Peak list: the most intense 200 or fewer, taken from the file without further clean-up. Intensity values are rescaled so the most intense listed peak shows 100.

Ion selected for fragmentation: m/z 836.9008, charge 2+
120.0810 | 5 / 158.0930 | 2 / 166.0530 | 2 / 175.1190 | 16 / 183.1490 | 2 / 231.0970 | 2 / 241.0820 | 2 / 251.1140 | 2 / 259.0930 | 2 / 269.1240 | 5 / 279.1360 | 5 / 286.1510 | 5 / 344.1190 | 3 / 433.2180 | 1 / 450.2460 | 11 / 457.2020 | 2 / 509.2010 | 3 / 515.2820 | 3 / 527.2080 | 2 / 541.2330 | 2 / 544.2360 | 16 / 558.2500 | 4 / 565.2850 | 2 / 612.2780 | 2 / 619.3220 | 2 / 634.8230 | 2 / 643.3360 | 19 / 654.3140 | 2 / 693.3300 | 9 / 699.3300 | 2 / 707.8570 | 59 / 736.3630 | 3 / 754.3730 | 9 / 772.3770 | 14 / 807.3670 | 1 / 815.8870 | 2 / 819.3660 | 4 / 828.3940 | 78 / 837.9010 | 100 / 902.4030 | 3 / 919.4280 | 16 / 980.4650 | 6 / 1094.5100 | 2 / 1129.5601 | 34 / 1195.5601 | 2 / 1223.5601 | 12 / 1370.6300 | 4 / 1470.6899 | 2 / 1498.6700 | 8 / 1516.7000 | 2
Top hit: EEERPLPENEFQR
ID confidence: 99%
Modified residues: none
Molecular formula: C71H109N21O26
Error: +1.1 ppm
Intensity explained: 70%
Taxon: Mus musculus
Observed mass: 1671.787 Da
Order not shown by the fragments: P5-L6, P7-E8
Peak annotations: Imm-F at 120.0810 | y1-NH3 at 158.0930 | y1 at 175.1190 | a2 at 231.0970 | b2-H2O at 241.0820 | b2 at 259.0930 | y2-NH3 at 286.1510 | y3-NH3 at 433.2180 | y3 at 450.2460 | b4-NH3 at 527.2080 | b4 at 544.2360 | y9 2+ at 565.2850 | b10 2+ at 612.2780 | y10-NH3 2+ at 634.8230 | y10 2+ at 643.3360 | y5 at 693.3300 | y11 2+ at 707.8570 | b6-H2O at 736.3630 | b6 at 754.3730 | y12 2+ at 772.3770 | parent-NH3 2+ at 828.3940 | y7-NH3 at 902.4030 | y7 at 919.4280 | b8 at 980.4650 | b9 at 1094.5100 | y9 at 1129.5601 | a10 at 1195.5601 | b10 at 1223.5601 | b11 at 1370.6300 | a12 at 1470.6899 | b12 at 1498.6700

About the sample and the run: Sample organism: Mus musculus. Conditions of this sample: material: brain. For digestion, trypsin was used. The instrument was Q Exactive.